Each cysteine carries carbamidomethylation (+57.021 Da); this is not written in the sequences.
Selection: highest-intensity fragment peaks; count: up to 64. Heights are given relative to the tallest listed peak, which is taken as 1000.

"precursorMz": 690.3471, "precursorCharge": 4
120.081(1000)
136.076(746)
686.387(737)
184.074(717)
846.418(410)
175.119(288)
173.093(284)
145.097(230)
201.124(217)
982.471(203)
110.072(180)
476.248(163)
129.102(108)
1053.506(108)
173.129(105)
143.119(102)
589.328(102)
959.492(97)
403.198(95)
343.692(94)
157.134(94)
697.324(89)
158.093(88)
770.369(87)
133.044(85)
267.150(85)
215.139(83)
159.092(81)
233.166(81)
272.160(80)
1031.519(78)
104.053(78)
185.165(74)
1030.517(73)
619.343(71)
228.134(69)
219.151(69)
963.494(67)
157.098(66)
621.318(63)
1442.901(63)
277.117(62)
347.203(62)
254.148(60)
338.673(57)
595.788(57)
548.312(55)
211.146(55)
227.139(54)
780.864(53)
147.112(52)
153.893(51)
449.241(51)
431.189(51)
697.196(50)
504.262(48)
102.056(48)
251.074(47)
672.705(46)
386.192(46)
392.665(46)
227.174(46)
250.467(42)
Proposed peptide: TAVYLASSAAAEFFADIALCPLEATR
Confidence: 90%
Formula: C124H192N30O39S
Calculated monoisotopic mass: 2757.3684 Da
Precursor mass error: -3.3 ppm
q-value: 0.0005
Protein match: Mitochondrial phosphate carrier protein (NCU05390, Q1K8S4)
Measured neutral mass: 2757.359 Da
Order taken from the database: T1-A2, Y4-L5, S7-I17, A24-T25
Assignments: 120.08 (Imm-F), 136.08 (Imm-Y), 686.39 (y6), 846.42 (y7), 175.12 (y1), 173.09 (b2), 145.10 (a2), 476.25 (y4), 589.33 (y5), 959.49 (y8), 343.69 (y6²⁺), 158.09 (y1-NH3), 133.04 (Imm-C(cam)), 272.16 (b3), 1031.52 (y9+i), 1030.52 (y9), 619.34 (b6), 621.32 (y11-NH3²⁺), 277.12 (int. EF), 347.20 (y3), 254.15 (b3-H2O), 548.31 (b5), 211.15 (int. PL), 102.06 (Imm-E)

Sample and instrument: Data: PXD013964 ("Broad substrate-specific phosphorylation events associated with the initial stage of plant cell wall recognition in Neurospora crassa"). Sample organism: Neurospora crassa. Experimental condition: strain: FGSC 2489; genotype: wild type; medium: Vogel's salts, pre-grown on 2% sucrose; treatment: D-xylose; dose: 2 mM; time: 2 minute. The proteins had been digested by trypsin. The mass spectrometer was Q Exactive.